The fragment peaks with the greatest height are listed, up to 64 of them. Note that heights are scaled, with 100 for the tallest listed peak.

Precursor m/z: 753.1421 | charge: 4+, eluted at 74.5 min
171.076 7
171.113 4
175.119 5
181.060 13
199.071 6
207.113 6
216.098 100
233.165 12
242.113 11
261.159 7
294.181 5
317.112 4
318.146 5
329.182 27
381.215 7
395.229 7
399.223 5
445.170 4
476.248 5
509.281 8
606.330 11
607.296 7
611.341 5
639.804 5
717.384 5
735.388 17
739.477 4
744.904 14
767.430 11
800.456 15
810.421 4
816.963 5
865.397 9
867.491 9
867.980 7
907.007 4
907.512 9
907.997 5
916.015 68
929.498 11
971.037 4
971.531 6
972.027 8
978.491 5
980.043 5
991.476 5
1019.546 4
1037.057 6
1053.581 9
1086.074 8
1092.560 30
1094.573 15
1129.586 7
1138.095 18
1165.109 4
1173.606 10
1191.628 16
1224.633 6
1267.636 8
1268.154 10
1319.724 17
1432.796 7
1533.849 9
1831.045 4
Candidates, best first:
1) SQIFSTASDNQPTVTIKVYEGERPLTK 99%
Modifications: none; Calculated monoisotopic mass: 3008.5455 Da; Precursor mass error: -2.1 ppm; Matched intensity: 68%; Measured neutral mass: 3008.539 Da
Fragment assignments: 216.098 (b2); 916.015 (y16++); 1092.560 (y9); 329.182 (b3); 1138.095 (y20++); 1319.724 (y11); 1191.628 (y10); 800.456 (y7); 1094.573 (y19++); 233.165 (int. IF-CO); 929.498 (y8); 767.430 (y13++); 1173.606 (y21++); 867.491 (y15++); 1533.849 (y13); 907.512 (y16-NH3++); 972.027 (y17-NH3++ iso1); 1086.074 (y19-NH3++); 1267.636 (y23++); 261.159 (int. IF); 1432.796 (y12); 1129.586 (y20-NH3++); 199.071 (b2-NH3); 971.531 (y17-NH3++); 1037.057 (y18++); 816.963 (y14++); 980.043 (y17++); 399.223 (int. PTVT); 476.248 (b4); 971.037 (y17-H2O++); 1165.109 (y21-NH3++); 907.007 (y16-H2O++)

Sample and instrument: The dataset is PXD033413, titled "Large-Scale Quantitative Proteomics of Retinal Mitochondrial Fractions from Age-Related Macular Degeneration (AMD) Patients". Material from Homo sapiens was analysed. Recorded for this sample: material: retinal pigment epithelium, organelle-enriched fraction; clinical group: no AMD (Minnesota Grading System stage 1). Protease: trypsin. The mass spectrometer was Orbitrap Fusion Lumos.